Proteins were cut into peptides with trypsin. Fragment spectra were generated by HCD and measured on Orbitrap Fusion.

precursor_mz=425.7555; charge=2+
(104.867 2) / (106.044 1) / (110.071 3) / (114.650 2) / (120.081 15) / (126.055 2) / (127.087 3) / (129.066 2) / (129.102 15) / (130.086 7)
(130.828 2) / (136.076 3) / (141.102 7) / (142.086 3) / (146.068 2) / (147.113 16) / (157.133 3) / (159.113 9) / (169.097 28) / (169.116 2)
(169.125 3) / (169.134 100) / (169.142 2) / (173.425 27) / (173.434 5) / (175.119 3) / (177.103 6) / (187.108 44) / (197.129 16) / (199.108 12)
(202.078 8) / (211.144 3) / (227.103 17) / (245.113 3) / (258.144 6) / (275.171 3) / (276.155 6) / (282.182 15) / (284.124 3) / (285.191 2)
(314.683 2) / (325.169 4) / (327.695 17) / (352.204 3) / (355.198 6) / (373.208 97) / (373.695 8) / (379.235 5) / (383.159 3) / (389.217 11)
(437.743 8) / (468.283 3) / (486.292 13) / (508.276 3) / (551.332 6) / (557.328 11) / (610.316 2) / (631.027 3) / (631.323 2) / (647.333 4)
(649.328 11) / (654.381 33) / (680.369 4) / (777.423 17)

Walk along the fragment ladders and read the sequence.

Since the precursor at m/z 425.7555 has charge 2+, its neutral mass is 849.496 Da.

y-ion ladder, read starting at the C-terminus, from H2O plus a proton (19.018):
y1 147.113: +128.095 = K
y2 276.155: +129.042 = E
y3 373.208: +97.053 = P
y4 486.292: +113.084 = L/I
y5 557.328: +71.036 = A
y6 654.381: +97.053 = P
Intact peptide (MH+) less the final y ion: 196.12 = a gap consistent with P + V

Together the steps give <gap 196.12>PALPEK, with each open stretch written as its mass. Any L could be I.

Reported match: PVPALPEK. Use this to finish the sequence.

196.12 = PV (calculated 196.121)
The whole peptide comes to 849.496 Da, against 849.496 measured.

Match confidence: 0.99
Peak assignments:
m/z 147.113: y1
m/z 276.155: y2
m/z 373.208: y3
m/z 486.292: y4
m/z 557.328: y5
m/z 654.381: y6
m/z 327.695: y6 2+
m/z 197.129: b2
m/z 129.102: y1-H2O
m/z 130.086: y1-NH3
m/z 258.144: y2-H2O
m/z 355.198: y3-H2O
m/z 468.283: y4-H2O
m/z 169.134: a2
m/z 141.102: internal PA-CO
m/z 169.097: internal PA
m/z 199.108: internal PE-CO
m/z 211.144: internal LP
m/z 227.103: internal PE
m/z 282.182: internal PAL
m/z 379.235: internal PALP
m/z 508.276: internal PALPE